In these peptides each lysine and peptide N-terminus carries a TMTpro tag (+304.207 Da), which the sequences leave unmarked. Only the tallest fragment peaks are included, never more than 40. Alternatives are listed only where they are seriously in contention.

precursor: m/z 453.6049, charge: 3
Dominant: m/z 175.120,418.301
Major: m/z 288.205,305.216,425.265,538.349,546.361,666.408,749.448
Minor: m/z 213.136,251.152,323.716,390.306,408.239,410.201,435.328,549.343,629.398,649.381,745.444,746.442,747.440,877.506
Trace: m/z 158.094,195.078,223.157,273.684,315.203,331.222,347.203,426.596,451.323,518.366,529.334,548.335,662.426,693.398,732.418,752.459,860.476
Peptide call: LQM(+15.99)QLHLR
Estimated confidence: almost certain
Mass error: +7.6 ppm
Explained intensity: 73%
Backbone bonds with an ion: 7 of 7
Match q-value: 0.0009
Taxon: Mus musculus
Observed mass: 1357.793 Da
Residues the ladder does not order: none
Explained peaks: y1-NH3 (158.094) | y1 (175.120) | y3^2 (213.136) | internal-LH-CO (223.157) | internal-LH (251.152) | y2 (288.205) | cleaved tag (305.216) | a1 (390.306) | y3-NH3 (408.239) | b1 (418.301) | y3 (425.265) | a2 (518.366) | b2-NH3 (529.334) | y4 (538.349) | b2 (546.361) | b3-CH4SO (629.398) | y5-NH3 (649.381) | y5 (666.408) | b3 (693.398) | y6-CH4SO (749.448) | y7-CH4SO (877.506)

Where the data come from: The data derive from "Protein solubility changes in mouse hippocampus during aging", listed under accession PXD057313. Derived from Mus musculus. Proteolysis: trypsin. Fragment spectra were generated by HCD and measured on Orbitrap Exploris 480.